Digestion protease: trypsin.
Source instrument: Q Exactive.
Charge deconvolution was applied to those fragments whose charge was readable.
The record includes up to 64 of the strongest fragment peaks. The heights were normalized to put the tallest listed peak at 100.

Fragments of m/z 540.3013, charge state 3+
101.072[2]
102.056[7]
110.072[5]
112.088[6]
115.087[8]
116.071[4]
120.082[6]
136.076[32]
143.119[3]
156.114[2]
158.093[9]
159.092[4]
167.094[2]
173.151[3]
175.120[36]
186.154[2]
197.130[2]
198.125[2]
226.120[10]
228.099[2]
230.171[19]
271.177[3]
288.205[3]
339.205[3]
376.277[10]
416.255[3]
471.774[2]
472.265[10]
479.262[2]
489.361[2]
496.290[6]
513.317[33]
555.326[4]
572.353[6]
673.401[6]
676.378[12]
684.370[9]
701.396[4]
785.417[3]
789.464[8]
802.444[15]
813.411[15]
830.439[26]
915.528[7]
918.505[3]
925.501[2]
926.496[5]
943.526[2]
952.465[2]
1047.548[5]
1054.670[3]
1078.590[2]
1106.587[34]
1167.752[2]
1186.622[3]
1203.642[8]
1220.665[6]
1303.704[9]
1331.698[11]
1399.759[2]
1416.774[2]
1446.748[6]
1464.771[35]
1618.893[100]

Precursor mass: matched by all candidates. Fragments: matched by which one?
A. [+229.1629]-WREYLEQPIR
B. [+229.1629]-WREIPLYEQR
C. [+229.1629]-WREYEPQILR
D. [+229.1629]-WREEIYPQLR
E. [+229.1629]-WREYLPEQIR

The answer is D, [+229.1629]-WREEIYPQLR.

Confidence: 0.99
Matched peaks: 101.072 immonium Q, 102.056 immonium E, 112.088 immonium R-NH3, 136.076 immonium Y, 158.093 y1-NH3, 159.092 immonium W, 175.120 y1, 198.125 int(PQ-CO), 226.120 int(PQ), 230.171 tag ion, 271.177 y2-NH3, 288.205 y2, 339.205 int(PQL), 416.255 b1, 472.265 b5++, 496.290 y4-NH3, 513.317 y4, 555.326 b2-NH3, 572.353 b2, 673.401 a3, 676.378 y5, 684.370 b3-NH3, 701.396 b3, 789.464 y6, 802.444 a4, 813.411 b4-NH3, 830.439 b4, 915.528 a5, 918.505 y7, 926.496 b5-NH3, 943.526 b5, 1047.548 y8, 1078.590 a6, 1106.587 b6, 1186.622 b7-NH3, 1203.642 b7, 1303.704 a8, 1331.698 b8, 1618.893 precursor